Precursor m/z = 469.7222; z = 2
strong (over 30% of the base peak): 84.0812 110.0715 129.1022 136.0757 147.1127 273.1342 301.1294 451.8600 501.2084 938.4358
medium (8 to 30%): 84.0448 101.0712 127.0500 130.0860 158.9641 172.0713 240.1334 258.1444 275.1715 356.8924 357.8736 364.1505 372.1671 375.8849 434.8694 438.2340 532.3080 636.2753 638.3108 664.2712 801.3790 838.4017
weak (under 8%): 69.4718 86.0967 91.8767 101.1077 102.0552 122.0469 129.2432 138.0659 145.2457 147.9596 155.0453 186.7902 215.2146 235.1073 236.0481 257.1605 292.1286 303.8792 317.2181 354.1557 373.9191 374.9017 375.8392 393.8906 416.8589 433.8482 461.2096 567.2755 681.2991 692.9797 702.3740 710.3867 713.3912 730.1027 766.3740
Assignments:
y1: 147.1127
y2: 275.1715
y3: 438.2340
y4: 567.2755
y5: 638.3108
y6: 801.3790
b2: 301.1294
b3: 372.1671
b4: 501.2084
b5: 664.2712
y1-18: 129.1022
y1-17: 130.0860
y2-18: 257.1605
y2-17: 258.1444
b3-18: 354.1557
a2: 273.1342
a5: 636.2753
precursor-17^2: 461.2096
precursor: 938.4358
int(YA): 235.1073
int(YQ): 292.1286
int(YAE): 364.1505
E-18 immonium: 84.0448
K-17 immonium: 84.0812
Q immonium: 101.0712
K immonium: 101.1077
E immonium: 102.0552
H immonium: 110.0715
Y immonium: 136.0757
Peptide candidates:
* HYAEYQK (99%)
Mods: none | Share of listed intensity explained: 67% | Bonds covered: 6 of 6 | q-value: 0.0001 | Neutral mass: 937.430 Da | Order taken from the database: none

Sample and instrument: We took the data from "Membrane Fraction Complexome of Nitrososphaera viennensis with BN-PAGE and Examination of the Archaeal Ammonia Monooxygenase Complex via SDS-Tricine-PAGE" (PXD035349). The sample under study is from Nitrososphaera viennensis EN76. Conditions of this sample: strain: EN76; material: membrane fraction; medium: freshwater medium with ammonium chloride and pyruvate; setting: continuous bioreactor culture; extract: n-dodecyl-beta-D-maltoside solubilised membrane proteins, gel bands. Protease used: trypsin. Acquired on Q Exactive HF. These are deconvoluted peaks, so an ion of higher charge, the precursor included, can appear at its 1+ m/z.